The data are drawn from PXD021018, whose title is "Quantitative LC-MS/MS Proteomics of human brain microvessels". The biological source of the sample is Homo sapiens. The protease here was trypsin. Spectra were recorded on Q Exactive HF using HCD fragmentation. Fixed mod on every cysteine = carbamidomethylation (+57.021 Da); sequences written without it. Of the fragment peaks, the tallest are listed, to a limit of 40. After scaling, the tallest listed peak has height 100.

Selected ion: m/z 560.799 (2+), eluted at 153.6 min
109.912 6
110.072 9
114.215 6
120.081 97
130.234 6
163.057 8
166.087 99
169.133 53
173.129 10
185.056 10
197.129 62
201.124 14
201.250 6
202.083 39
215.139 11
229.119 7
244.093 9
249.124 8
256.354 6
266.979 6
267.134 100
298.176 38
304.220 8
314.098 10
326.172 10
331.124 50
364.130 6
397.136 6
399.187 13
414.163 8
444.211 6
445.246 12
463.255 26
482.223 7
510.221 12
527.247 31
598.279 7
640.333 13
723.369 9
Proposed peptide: EGGSIPVTLTF, probability 99%
Molecular formula: C51H81N11O17; Theoretical neutral mass: 1119.5812 Da; Cleavages seen: 6 of 10; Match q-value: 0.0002; From protein: Cytosolic non-specific dipeptidase (CNDP2, Q96KP4); Position in protein: 414-424; Observed mass: 1119.583 Da; Residues the ladder does not order: E1-G3, P6-V7, T8-L9
Assigned peaks:
| m/z | ion |
|---|---|
| 120.08 | immonium F |
| 166.09 | y_1 |
| 169.13 | PV-CO internal |
| 173.13 | SI-CO internal |
| 197.13 | PV internal |
| 201.12 | SI internal |
| 202.08 | GGS internal |
| 215.14 | TL internal |
| 244.09 | b_3 |
| 249.12 | y_2-H2O |
| 267.13 | y_2 |
| 298.18 | SIP internal |
| 331.12 | b_4 |
| 444.21 | b_5 |
| 463.26 | y_4-H2O |
| 640.33 | b_7 |
| 723.37 | b_8-H2O |